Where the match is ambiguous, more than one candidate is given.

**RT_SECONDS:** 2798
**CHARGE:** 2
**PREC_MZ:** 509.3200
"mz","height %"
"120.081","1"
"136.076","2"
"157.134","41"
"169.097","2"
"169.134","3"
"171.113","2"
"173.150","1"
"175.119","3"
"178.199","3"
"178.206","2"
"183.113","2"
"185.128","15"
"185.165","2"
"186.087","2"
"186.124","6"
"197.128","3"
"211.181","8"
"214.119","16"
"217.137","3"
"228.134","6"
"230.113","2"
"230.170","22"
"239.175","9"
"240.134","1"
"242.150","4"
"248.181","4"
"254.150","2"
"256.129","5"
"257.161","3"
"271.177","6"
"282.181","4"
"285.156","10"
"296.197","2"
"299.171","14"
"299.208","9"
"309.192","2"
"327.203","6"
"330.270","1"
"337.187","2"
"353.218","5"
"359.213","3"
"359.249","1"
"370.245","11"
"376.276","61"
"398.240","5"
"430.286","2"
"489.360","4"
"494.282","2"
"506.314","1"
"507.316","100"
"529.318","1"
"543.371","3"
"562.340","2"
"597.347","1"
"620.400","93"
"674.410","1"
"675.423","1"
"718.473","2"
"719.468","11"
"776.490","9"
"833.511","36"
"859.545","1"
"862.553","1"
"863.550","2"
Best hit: ALGGVIMK[TMT6plex], almost certain
Mods: a TMT 6/10/11-plex tag on K8
Formula: C43[13C]4H85N10[15N]O11S
Theoretical neutral mass: 1016.6255 Da
Mass error: -0.1 ppm
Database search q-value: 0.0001
Protein: Solute carrier organic anion transporter family member 1B2 (Slco1b2, Q9JJL3)
Taxon: Mus musculus
Observed mass: 1016.625 Da
Order not shown by the fragments: A1-L2
Assigned peaks: 157.134 [a2] | 171.113 [internal LG] | 185.128 [b2] | 214.119 [internal GGV] | 228.134 [internal LGG] | 230.170 [intact tag] | 242.150 [b3] | 271.177 [a4] | 299.171 [b4] | 327.203 [internal LGGV] | 359.249 [y1-NH3] | 370.245 [a5] | 376.276 [y1] | 398.240 [b5] | 507.316 [y2] | 620.400 [y3] | 719.468 [y4] | 776.490 [y5] | 833.511 [y6]

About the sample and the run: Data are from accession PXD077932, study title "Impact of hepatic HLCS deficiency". Sampled organism(s): Mus musculus. The sample: run type: fraction series; material: liver; genotype: Hlcs floxed; time: 24 h fasted; tmt mix: eGFP-injected control and iCre-injected Hlcs liver knockout; fraction: 4. Cleaved with trypsin. Precursors were fragmented using HCD; instrument: Orbitrap Fusion Lumos.